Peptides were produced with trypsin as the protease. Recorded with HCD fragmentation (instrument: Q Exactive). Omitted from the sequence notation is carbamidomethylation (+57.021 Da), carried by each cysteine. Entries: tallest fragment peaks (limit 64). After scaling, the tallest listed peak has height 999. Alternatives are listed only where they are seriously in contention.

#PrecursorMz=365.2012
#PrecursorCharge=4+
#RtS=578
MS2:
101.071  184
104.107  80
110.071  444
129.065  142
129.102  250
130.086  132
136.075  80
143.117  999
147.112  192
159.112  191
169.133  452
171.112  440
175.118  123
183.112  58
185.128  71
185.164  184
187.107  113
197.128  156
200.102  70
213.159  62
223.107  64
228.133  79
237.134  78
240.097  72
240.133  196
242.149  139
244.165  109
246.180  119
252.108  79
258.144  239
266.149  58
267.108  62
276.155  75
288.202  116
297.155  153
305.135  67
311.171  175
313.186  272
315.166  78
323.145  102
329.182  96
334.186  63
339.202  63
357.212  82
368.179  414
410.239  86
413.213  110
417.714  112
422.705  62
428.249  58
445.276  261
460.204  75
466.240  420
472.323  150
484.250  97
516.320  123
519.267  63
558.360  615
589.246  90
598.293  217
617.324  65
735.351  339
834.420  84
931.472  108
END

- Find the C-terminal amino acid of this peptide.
  K, lysine.

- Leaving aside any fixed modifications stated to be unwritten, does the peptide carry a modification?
  None to report.

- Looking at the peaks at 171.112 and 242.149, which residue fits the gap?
  Gap of 71.037 observed, consistent with residue mass 71.037 for alanine (A).

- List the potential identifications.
  IGAVSVPVHNAHEK
Confidence: 98%
Alternative assignments: none in contention

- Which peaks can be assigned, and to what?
  a(2) 143.117
int VP-CO 169.133
imm. H 110.071
b(2) 171.112
y(8)++ 466.240
y(6)++ 368.179
y(6) 735.351
y(1)-H2O 129.102
y(2)-H2O 258.144
y(5) 598.293
y(1) 147.112
int VS-CO 159.112
int GA-CO 101.071
int VP 197.128
int GA 129.065
b(3) 242.149
y(1)-NH3 130.086
int VS 187.107
y(7)++ 417.714
y(3) 413.213
y(8) 931.472
int HNA 323.145
y(4) 484.250
b(5)-H2O 410.239
y(7) 834.420
int AVSV 357.212
int HN 252.108
int GAV 228.133
int VH 237.134
int GAVS 315.166
y(2) 276.155
int HNAH 460.204
y(5)+++ 200.102
int PVHNA 519.267
int PVH 334.186
int HE 267.108
b(5) 428.249

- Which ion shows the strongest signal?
  What appears at m/z 143.117 is a(2), namely the first 2 residues (IG), charge 1+, minus CO.

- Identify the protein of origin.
  von Willebrand factor A domain-containing protein 8 (Vwa8, Q8CC88), residues 732 to 745.

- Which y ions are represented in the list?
  y1, y2, y3, y4, y5, y6, y7 and y8.

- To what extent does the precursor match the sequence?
  The deviation from the calculated m/z of 365.2019 is -2.0 ppm.